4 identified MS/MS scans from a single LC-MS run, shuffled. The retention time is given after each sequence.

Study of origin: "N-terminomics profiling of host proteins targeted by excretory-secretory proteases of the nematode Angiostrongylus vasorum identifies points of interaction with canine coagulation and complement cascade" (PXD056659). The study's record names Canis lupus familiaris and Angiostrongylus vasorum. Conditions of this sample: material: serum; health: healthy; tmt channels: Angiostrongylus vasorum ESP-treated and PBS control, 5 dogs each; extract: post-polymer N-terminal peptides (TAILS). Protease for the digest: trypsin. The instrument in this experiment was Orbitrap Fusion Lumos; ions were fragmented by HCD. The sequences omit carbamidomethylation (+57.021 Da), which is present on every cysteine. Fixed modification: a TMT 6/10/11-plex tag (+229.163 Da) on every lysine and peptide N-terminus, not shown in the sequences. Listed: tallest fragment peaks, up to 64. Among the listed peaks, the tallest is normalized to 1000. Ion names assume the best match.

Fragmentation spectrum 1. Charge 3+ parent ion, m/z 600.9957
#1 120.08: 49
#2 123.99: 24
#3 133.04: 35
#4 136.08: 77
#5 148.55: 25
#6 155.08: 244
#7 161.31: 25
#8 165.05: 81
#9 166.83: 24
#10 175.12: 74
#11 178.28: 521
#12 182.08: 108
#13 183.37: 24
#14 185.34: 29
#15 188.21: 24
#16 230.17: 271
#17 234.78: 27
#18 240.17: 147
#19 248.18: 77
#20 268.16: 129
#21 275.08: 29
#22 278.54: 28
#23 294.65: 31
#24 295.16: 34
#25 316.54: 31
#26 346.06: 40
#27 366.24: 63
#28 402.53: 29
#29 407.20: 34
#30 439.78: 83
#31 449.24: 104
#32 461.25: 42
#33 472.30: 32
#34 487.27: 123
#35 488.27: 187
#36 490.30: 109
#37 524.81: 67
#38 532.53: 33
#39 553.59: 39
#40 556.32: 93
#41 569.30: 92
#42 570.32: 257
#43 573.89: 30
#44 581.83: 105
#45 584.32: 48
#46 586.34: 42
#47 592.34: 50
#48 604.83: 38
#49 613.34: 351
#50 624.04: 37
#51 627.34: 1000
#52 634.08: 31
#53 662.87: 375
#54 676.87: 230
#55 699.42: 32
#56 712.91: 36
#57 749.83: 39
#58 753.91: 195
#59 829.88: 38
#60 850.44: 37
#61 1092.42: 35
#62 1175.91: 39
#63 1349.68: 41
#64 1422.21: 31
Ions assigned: y1 +Y at 182.08, y2 +I at 295.16, y4 +PG at 449.24, b3^2 +SGK at 366.24, b4^2 +F at 439.78, b5^2 +T at 490.30, b6^2 +C at 570.32, b7^2 +N at 627.34, b8^2 +V at 676.87, b10^2 +PG at 753.91, internal PGI at 268.16, immonium F at 120.08, immonium C(cam) at 133.04, immonium Y at 136.08, intact tag at 230.17
Best hit: SGKFTCNVPGIY, 99%
Elution time: 79.7 minutes

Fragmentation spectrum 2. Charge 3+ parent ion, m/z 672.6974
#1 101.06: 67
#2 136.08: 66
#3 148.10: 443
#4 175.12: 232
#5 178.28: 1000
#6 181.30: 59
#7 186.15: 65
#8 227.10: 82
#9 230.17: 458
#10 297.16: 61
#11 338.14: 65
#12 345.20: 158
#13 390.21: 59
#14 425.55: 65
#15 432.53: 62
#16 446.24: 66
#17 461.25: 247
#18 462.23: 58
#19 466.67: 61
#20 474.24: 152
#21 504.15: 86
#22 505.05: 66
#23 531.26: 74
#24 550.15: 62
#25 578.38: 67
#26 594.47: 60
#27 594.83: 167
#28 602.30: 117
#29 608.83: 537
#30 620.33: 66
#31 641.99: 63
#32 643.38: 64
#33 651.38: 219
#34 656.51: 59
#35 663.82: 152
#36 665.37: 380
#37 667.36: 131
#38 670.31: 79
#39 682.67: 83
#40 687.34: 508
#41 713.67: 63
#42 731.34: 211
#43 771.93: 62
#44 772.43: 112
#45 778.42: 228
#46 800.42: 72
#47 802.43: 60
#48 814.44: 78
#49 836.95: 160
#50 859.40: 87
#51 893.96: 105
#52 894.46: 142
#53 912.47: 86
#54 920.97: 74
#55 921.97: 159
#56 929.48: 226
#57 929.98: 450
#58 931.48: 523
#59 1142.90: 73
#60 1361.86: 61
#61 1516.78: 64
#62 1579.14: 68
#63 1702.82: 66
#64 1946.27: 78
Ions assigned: y1 +R at 175.12, y3 +TN at 390.21, y4 +A at 461.25, y6 +PE at 687.34, y7 +I at 800.42, y9^2 +QK at 643.38, y12^2 +GAE at 771.93, b1 +D at 345.20, b2 +E at 474.24, b3 +G at 531.26, b4 +A at 602.30, b5 +E at 731.34, b6 +Q at 859.40, b7^2 +K at 608.83, b8^2 +I at 665.37, b10^2 +PE at 778.42, y6-NH3 at 670.31, a2 at 446.24, intact tag at 230.17, y12^2 13C at 772.43
Best hit: DEGAEQKIPEATNR, 99%
Elution time: 46.7 minutes

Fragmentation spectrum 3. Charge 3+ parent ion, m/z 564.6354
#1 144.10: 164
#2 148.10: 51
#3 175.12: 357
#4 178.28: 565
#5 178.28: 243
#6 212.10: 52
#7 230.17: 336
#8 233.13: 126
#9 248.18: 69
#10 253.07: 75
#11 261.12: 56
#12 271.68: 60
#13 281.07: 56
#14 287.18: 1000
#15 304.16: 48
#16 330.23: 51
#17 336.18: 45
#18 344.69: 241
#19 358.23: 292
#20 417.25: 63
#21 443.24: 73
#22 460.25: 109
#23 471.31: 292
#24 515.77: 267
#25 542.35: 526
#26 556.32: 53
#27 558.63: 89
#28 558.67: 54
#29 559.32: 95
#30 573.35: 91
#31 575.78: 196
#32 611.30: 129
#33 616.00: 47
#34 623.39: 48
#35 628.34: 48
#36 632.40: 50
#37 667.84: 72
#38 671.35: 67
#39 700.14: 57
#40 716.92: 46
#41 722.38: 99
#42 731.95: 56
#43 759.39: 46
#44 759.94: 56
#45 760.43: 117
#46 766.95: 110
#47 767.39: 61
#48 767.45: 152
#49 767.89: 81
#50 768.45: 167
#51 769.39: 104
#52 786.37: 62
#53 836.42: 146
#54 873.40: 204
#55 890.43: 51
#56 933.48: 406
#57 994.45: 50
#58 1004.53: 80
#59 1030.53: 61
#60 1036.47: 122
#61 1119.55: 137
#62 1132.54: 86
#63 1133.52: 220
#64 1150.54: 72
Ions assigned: y1 +R at 175.12, y2 +E at 304.16, y4 +LR at 573.35, y4^2 at 287.18, y5^2 +D at 344.69, y7 +SD at 890.43, y9 +PY at 1150.54, y9^2 at 575.78, y10^2 +A at 611.30, y11^2 +L at 667.84, b1 +Q at 358.23, b2 +L at 471.31, b3 +A at 542.35, b7 at 1004.53, b8 +D at 1119.55, b11^2 +LRE at 759.39, y3-NH3 at 443.24, y4-NH3 at 556.32, y5-NH3 at 671.35, y5-NH3^2 at 336.18, y6-NH3 at 786.37, y7-NH3 at 873.40, y8-NH3 at 1036.47, y9-H2O at 1132.54, y9-NH3 at 1133.52, a1 at 330.23, prec-H2O^3 at 558.63, internal PY-CO at 233.13, internal PY at 261.12, intact tag at 230.17
Best hit: QLAPYSDDLRER, 99%
Elution time: 56.6 minutes

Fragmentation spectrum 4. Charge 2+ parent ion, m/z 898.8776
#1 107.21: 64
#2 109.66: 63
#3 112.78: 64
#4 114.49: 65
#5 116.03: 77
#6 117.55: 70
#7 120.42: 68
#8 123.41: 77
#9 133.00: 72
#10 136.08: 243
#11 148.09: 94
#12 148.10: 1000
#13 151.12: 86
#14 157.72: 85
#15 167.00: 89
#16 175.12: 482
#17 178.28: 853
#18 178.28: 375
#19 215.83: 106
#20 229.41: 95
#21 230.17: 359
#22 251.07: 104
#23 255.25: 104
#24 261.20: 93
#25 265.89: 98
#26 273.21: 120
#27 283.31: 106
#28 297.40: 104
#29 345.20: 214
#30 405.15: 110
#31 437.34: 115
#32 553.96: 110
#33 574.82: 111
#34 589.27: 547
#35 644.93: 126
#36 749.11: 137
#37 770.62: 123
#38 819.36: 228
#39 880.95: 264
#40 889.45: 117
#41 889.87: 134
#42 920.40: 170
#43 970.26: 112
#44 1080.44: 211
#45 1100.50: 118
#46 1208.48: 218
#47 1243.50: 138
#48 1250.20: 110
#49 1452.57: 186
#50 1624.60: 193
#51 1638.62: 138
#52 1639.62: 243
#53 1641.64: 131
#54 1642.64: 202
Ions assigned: y1 +R at 175.12, y9 at 1208.48, y11 +ED at 1452.57, b1 +D at 345.20, b3 +ED at 589.27, b5 +TE at 819.36, b6 +T at 920.40, b7 +C at 1080.44, b8 +Y at 1243.50, prec-H2O^2 at 889.87, immonium Y at 136.08, intact tag at 230.17
Best hit: DEDTETCYTYDR, 99%
Elution time: 42.1 minutes